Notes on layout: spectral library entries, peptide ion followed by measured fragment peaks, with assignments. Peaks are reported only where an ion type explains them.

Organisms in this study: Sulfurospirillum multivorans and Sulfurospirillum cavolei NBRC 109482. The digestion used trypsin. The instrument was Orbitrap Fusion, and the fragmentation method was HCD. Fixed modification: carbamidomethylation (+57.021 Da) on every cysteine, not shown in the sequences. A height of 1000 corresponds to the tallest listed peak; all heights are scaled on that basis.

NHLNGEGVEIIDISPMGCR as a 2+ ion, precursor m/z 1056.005
(110.071, 54) [H immonium];
(175.119, 69) [y1];
(224.114, 54) [a2];
(235.082, 283) [b2-NH3];
(251.150, 34) [HL internal];
(252.109, 1000) [b2];
(347.182, 107) [b3-H2O];
(348.167, 95) [b3-NH3];
(365.193, 547) [b3];
(392.171, 65) [y3];
(462.210, 60) [b4-NH3];
(479.236, 193) [b4];
(519.232, 33) [b5-NH3];
(536.258, 78) [b5];
(603.238, 30) [y5-NH3];
(620.264, 289) [y5];
(637.305, 35) [a6];
(648.274, 83) [b6-NH3];
(665.301, 172) [b6];
(705.295, 32) [b7-NH3];
(707.297, 433) [y6];
(722.322, 63) [b7];
(804.362, 48) [b8-NH3];
(820.381, 427) [y7];
(933.406, 55) [b9-NH3];
(935.408, 324) [y8];
(950.433, 157) [b9];
(990.473, 38) [y18-NH3²⁺];
(998.985, 142) [y18²⁺];
(1046.490, 44) [b10-NH3];
(1047.003, 89) [precursor-H2O²⁺];
(1047.494, 367) [precursor-NH3²⁺];
(1063.516, 123) [b10];
(1159.573, 28) [b11-NH3];
(1161.576, 176) [y10];
(1176.601, 93) [b11];
(1274.603, 37) [b12-NH3];
(1290.618, 245) [y11];
(1387.685, 29) [b13-NH3];
(1389.689, 63) [y12];
(1404.716, 72) [b13];
(1446.708, 246) [y13];
(1473.730, 36) [b14-H2O];
(1491.744, 45) [b14];
(1575.750, 40) [y14];
(1576.754, 48) [y14 isotope];
(1632.772, 171) [y15];
(1746.815, 206) [y16];
(1859.897, 91) [y17]
How sure: 99%

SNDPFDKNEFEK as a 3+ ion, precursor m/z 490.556
(120.081, 79) [F immonium];
(129.102, 319) [y1-H2O];
(130.086, 149) [y1-NH3];
(147.113, 284) [y1];
(174.087, 76) [a2];
(184.072, 60) [b2-H2O];
(185.056, 201) [b2-NH3];
(185.092, 76) [DP-CO internal];
(202.082, 408) [b2];
(213.087, 57) [DP internal];
(217.133, 204) [PF-CO internal];
(230.077, 70) [ND internal];
(244.093, 32) [NE internal];
(244.129, 38) [DK internal];
(245.129, 67) [PF internal];
(258.145, 124) [y2-H2O];
(276.155, 105) [y2];
(300.083, 139) [b3-NH3];
(317.109, 117) [b3];
(360.155, 134) [DPF internal];
(385.189, 40) [y9³⁺];
(397.136, 46) [b4-NH3];
(397.706, 51) [y6²⁺];
(423.224, 159) [y3];
(455.219, 63) [y7²⁺];
(475.183, 37) [DPFD internal];
(488.251, 36) [PFDK internal];
(528.754, 229) [y8²⁺];
(534.257, 40) [y4-H2O];
(552.267, 82) [y4];
(568.276, 68) [y9-H2O²⁺];
(568.768, 63) [y9-NH3²⁺];
(577.280, 1000) [y9²⁺];
(626.284, 35) [y10-NH3²⁺];
(634.794, 145) [y10²⁺];
(666.310, 190) [y5];
(683.303, 94) [y11-NH3²⁺];
(691.816, 48) [y11²⁺];
(731.337, 39) [PFDKNE internal];
(794.406, 158) [y6];
(909.432, 303) [y7];
(1056.501, 211) [y8];
(1153.554, 48) [y9]
How sure: 99%

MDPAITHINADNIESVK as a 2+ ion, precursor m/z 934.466
(129.102, 70) [y1-H2O];
(130.086, 55) [y1-NH3];
(147.113, 126) [y1];
(169.097, 139) [PA internal];
(239.114, 42) [TH internal];
(246.181, 67) [y2];
(247.075, 47) [b2];
(282.181, 98) [PAI internal];
(284.124, 72) [DPA internal];
(333.213, 156) [y3];
(344.127, 54) [b3];
(352.198, 37) [ITH internal];
(383.229, 51) [PAIT internal];
(387.170, 40) [a4];
(415.165, 204) [b4];
(462.256, 90) [y4];
(500.254, 37) [a5];
(520.288, 91) [PAITH internal];
(528.249, 133) [b5];
(620.320, 100) [y11²⁺];
(629.297, 75) [b6];
(633.372, 73) [PAITHI internal];
(647.299, 44) [b12²⁺];
(670.845, 133) [y12²⁺];
(689.383, 96) [y6];
(727.387, 79) [y13²⁺];
(738.361, 38) [a7];
(748.346, 51) [b7-H2O];
(766.355, 72) [b7];
(802.426, 57) [y15-H2O²⁺];
(802.923, 73) [y15-NH3²⁺];
(804.410, 45) [y7];
(811.431, 1000) [y15²⁺];
(868.945, 38) [y16²⁺];
(875.447, 67) [y8];
(879.439, 122) [b8];
(925.459, 48) [precursor-H2O²⁺];
(989.490, 298) [y9];
(1102.574, 236) [y10];
(1179.546, 37) [b11];
(1239.634, 234) [y11];
(1293.590, 44) [b12];
(1340.681, 301) [y12];
(1453.766, 46) [y13];
(1535.716, 42) [b14]
How sure: 99%